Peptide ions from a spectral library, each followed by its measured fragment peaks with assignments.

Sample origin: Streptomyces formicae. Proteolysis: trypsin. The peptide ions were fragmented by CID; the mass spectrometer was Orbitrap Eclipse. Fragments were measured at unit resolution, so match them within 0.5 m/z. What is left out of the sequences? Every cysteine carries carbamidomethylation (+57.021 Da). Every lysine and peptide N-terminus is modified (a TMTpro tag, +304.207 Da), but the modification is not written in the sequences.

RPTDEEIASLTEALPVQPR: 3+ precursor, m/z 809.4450
272.1 7 y2
387.7 14 b4++
516.8 16 b6++
517.2 8
573.3 8 b7++
573.8 7
596.4 100 y5
597.4 57
598.2 9
608.7 14
609.1 22 b8++
643.3 9 b9-H2O++
644.0 8
652.4 21 b9++
652.8 12
694.9 6
699.8 16 b10-H2O++
700.4 22
706.7 7
708.9 12 b10++
709.3 55 y6
709.7 12
737.9 12
749.2 9
750.4 8
750.8 14
751.3 6
759.3 11
759.8 20 b11++
760.2 11
760.6 9
769.2 7
774.2 6
774.6 16 b4
780.5 32 y7
781.4 24
797.8 9
815.3 10
823.8 18
824.3 26 b12++
824.8 17
859.4 38
859.9 71 b13++
860.4 32
902.5 7
909.4 25 y8
910.5 20
915.9 30
916.5 67 b14++
916.9 14
1010.5 42 y9
1011.5 34 y9 isotope
1014.3 6 b16++
1078.5 14 b17++
1133.9 16
1134.6 8
1135.6 10
1136.1 13
1136.5 7
1137.0 9
1210.6 7 y11
1211.7 15
1282.6 6
1417.7 8
Estimated probability: 99%

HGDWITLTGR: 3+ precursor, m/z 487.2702
159.1 3 immonium W
207.6 3
221.6 2
232.1 4 y2
250.1 4 b2++
274.1 2
285.7 3
307.6 24 b3++
308.1 2
333.2 16 y3
334.0 2
342.2 3
353.0 3
378.6 3
379.2 2
386.6 20
387.1 4
391.7 2
392.6 3
398.7 4
400.2 4
400.7 71 b4++
401.2 16
406.7 9
434.2 6
434.6 5
442.3 6 b1
443.2 51
443.7 13
446.3 24 y4
448.2 6
451.5 4
456.2 5
457.2 54 b5++
457.7 12
475.4 9
478.2 4
481.3 18
498.8 29 b6-H2O++
499.3 5 b2
507.7 14 b6++
508.3 4
529.3 2
546.9 2
547.3 100 y5
548.3 14 y5 isotope
549.3 6
555.2 6
555.8 3
564.4 3 b7++
605.8 2
607.4 2
607.8 2
614.3 12 b3
614.9 4 b8++
615.4 3
648.3 4
660.4 24 y6
661.4 5 y6 isotope
777.5 3
800.3 6 b4
801.2 2 b4 isotope
846.4 8 y7
847.4 2 y7 isotope
Estimated probability: 99%

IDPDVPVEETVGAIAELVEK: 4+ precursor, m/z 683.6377
326.2 6
341.0 19
355.0 8
422.8 13 b5++
429.1 33
451.3 56 y1
452.3 10 y1 isotope
455.2 7
471.3 6
533.4 6 b2
548.8 5
553.5 8 y7++
562.5 6
580.4 91 y2
581.4 24 y2 isotope
588.9 10 y8++
589.4 8
605.3 16
605.8 9
610.3 6
617.4 28 y9++
617.9 19
618.5 6
624.3 14
630.3 41 b3
649.3 6
654.7 46
655.6 39
666.0 9
666.8 12 y10++
667.4 6
700.3 6 b10++
700.9 6
712.3 13
718.0 7
718.6 15
719.4 5
719.9 5
740.9 46 b11-H2O++
741.5 46
742.5 5
745.4 19 b4
746.4 6 b4 isotope
749.9 11 b11++
750.4 8
778.3 12 b12++
779.0 16
782.5 7
783.4 12
814.6 9
844.5 100 b5
845.5 38 b5 isotope
846.4 13
847.0 7
870.5 7 b14++
896.5 6
906.0 5 b15++
906.5 6
944.5 23
945.0 25 y15++
945.5 13
971.1 5
1027.5 5
1096.5 6
Estimated probability: 99%

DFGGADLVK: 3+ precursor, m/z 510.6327
275.6 2
321.3 1
332.3 2
376.6 2 b5++
388.4 3
389.7 1
402.2 2
434.2 7
434.7 2
450.3 4
451.3 92 y1
451.8 2
452.3 11
461.3 1
471.7 1
475.1 1
475.7 2
490.2 4
490.7 69 b7++
491.2 23
491.6 2
492.2 2
493.2 2
496.3 1
498.8 2
499.1 2
501.6 6
504.3 1
504.8 2
517.2 2
517.8 1
526.2 1
530.3 1
531.4 5 b8-H2O++
539.8 4
540.3 100 b8++
540.9 48
550.4 48 y2
551.3 5 y2 isotope
555.8 1
588.4 1
663.4 1
681.4 1
685.8 1
709.3 1
717.3 1
752.3 1
866.5 1
867.5 19 b6
868.4 4 b6 isotope
980.4 5 b7
981.4 2 b7 isotope
Estimated probability: 99%

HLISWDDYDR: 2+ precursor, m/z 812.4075
414.3 9 a1
442.3 36 b1
453.2 57 y3
555.4 52 b2
568.3 75 y4
569.1 6 y4 isotope
586.3 6
666.4 6 y5-NH3
667.4 7
667.8 10
668.3 22
668.6 30 b3
683.3 10 y5
725.2 8
742.6 10
746.3 10
755.3 13
759.2 20
760.0 100
760.6 7
762.7 7
771.3 7
777.4 16
781.4 9
782.4 15
783.9 6
785.8 13
791.4 12
794.4 23
794.9 8
795.5 6
799.8 7
803.5 33 prec-H2O++
869.3 13 y6
938.4 7 y7-H2O
942.2 6
956.4 52 y7
957.4 7 y7 isotope
964.2 6
1056.6 85 b6
1057.5 13 b6 isotope
1069.4 49 y8
1070.3 15 y8 isotope
1138.0 6
1171.6 78 b7
1172.6 11 b7 isotope
1182.6 47 y9
1183.4 18 y9 isotope
1319.6 20
1334.7 9 b8
1392.7 7
1394.7 18
1449.7 86 b9
1450.6 20 b9 isotope
1462.6 6
1462.9 10
1463.8 51
1464.7 31
1465.6 26
1466.7 42
1467.7 40
1468.8 45
1469.7 30
1470.7 6
Estimated probability: 99%